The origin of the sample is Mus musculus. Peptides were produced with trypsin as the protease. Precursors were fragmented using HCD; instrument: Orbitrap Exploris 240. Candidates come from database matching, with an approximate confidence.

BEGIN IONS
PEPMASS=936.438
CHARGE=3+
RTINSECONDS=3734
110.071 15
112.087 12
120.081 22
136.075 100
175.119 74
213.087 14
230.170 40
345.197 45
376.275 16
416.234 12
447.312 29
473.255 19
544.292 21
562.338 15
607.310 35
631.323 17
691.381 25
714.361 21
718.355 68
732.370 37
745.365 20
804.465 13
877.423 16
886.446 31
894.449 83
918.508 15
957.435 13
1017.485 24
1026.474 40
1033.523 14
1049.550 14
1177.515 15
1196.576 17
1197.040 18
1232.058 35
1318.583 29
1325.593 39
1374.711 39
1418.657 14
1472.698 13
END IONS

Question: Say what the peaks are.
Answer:
112.087 → imm R-NH3
120.081 → imm F
136.075 → imm Y
175.119 → y1
230.170 → tag ion
345.197 → b1
416.234 → b2
473.255 → b3
544.292 → b4
607.310 → y10 2+
631.323 → b5
714.361 → b6-H2O
732.370 → b6
745.365 → y12 2+
877.423 → b7-H2O
894.449 → y8
957.435 → b14 2+
1026.474 → b8
1033.523 → y9-NH3
1196.576 → y10-NH3
1232.058 → y21 2+
1318.583 → b10
1472.698 → y12-NH3

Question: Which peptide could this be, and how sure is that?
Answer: (tmt)-DAGASTYMYEFEYRPSFVSAMR (99%)

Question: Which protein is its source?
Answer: Carboxylesterase 1D (Ces1d, Q8VCT4), residues 437 to 458.

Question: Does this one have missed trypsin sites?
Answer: No.

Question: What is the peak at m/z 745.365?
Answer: Assignment for m/z 745.365: y12 2+, i.e. the last 12 residues (FEYRPSFVSAMR), charge 2+.

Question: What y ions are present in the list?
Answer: y1, y8, y10, y12 and y21.